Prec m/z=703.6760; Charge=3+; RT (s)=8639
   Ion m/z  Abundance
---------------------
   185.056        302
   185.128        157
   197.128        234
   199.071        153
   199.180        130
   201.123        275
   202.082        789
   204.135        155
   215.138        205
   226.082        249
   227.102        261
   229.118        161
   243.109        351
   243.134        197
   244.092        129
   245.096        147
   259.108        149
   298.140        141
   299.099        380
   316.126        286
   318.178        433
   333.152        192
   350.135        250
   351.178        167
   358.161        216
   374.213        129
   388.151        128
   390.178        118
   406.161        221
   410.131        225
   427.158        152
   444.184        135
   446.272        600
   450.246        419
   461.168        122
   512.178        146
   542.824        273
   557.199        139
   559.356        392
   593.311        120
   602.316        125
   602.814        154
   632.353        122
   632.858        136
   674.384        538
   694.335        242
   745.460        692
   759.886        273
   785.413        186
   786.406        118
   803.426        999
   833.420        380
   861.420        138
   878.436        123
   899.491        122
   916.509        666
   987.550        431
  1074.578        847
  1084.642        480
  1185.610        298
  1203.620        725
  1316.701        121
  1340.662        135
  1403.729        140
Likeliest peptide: SNNQFDSIESAIEDIKNGK, very strong, 99%
PTMs: none
Elemental formula: C88H141N25O35
Calculated monoisotopic mass: 2108.0022 Da
Precursor mass error: +1.9 ppm
Precursor neutral mass: 2108.006 Da
Order taken from the database: S1-N2, G18-K19
Annotated peaks: 803.426 y7, 1074.578 y10, 202.082 b2, 1203.620 y11, 916.509 y8, 446.272 y4, 674.384 y6, 318.178 y3, 987.550 y9, 450.246 y8-NH3++, 559.356 y5, 299.099 b3-NH3, 833.420 y15++, 243.109 int(NQ), 185.056 b2-NH3, 1185.610 y11-H2O, 316.126 b3, 201.123 int(SI), 759.886 y14++, 350.135 int(FDS), 358.161 int(IED), 215.138 int(IE-CO), 243.134 int(IE), 785.413 y7-H2O, 229.118 int(DI), 185.128 int(AI), 204.135 y2, 602.814 y11++ iso1, 427.158 b4-NH3, 1403.729 y13, 444.184 b4, 602.316 y11++, 899.491 y8-NH3, 1316.701 y12, 593.311 y11-H2O++, 390.178 int(NQF), 786.406 y7-NH3

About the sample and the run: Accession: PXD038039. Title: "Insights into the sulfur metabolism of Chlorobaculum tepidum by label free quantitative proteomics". The sample was sourced from Chlorobaculum tepidum TLS. Digested with trypsin. The method of fragmentation was HCD.